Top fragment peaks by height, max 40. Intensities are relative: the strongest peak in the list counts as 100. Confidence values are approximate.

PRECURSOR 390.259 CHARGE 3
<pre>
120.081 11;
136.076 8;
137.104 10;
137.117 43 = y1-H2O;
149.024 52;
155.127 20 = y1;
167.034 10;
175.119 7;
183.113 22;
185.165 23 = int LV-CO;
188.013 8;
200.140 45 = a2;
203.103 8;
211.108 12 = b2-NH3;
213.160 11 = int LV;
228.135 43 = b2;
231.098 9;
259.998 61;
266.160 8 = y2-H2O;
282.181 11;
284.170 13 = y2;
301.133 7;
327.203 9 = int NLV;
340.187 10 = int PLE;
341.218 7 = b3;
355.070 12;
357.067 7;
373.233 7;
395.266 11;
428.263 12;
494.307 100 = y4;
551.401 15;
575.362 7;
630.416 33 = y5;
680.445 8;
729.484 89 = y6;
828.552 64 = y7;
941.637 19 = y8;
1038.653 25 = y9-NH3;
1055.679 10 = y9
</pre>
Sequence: LNLVVK[+8.0142]PLEK[+8.0142]
How sure: 99%
Molecular formula: C42[13C]12H97N9[15N]4O14; Theoretical neutral mass: 1167.7562 Da; Matched intensity: 66%; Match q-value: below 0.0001; Species: Homo sapiens

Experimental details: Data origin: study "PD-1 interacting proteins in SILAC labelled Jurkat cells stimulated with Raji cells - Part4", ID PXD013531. Origin (species): Homo sapiens. Sample details: strain: Jurkat T cells with heavy-labelled Raji B cells; material: PD-1-OST affinity-purified complexes from cell lysate; extract: Strep-Tactin affinity purification. The proteins had been digested by trypsin. Source instrument: Orbitrap Fusion Lumos. Multiply charged fragments may be listed at their singly charged m/z, since the data were charge-deconvoluted.